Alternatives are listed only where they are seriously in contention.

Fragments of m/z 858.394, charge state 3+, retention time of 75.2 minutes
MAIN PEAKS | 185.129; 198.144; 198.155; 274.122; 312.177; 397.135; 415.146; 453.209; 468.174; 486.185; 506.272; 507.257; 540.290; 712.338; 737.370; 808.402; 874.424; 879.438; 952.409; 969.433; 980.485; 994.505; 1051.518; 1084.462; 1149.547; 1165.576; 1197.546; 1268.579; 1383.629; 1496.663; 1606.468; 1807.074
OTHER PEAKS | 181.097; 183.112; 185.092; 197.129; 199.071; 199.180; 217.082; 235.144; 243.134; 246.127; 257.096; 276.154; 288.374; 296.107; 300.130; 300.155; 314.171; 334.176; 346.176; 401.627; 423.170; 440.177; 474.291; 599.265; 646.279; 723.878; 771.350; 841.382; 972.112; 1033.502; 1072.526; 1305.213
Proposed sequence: ESDTAIEAFLNNALDQEGDLDHR (0.90)
Mods: none | Molecular formula: C107H165N31O43 | Share of listed intensity explained: 41% | Bond coverage: 10 of 22 | Residues whose order the peaks leave open: E1-S2, D3-L10, G18-D19, L20-D21, H22-R23
Assignments: b2-H2O 199.07 | b2 217.08 | internal-NNA 300.13 | internal-ALD 300.16 | y2 312.18 | internal-AIE 314.17 | b4-H2O 415.15 | b5-H2O 486.19 | y4 540.29 | b6-H2O 599.27 | y6 712.34 | y7 841.38 | y8-NH3 952.41 | y8 969.43 | y9 1084.46 | y10 1197.55 | y11 1268.58 | y13 1496.66

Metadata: Sample: Schistosoma mansoni. Sample details: material: esophageal fragment; time: adult, 45 days after mouse infection. Cleaved with trypsin.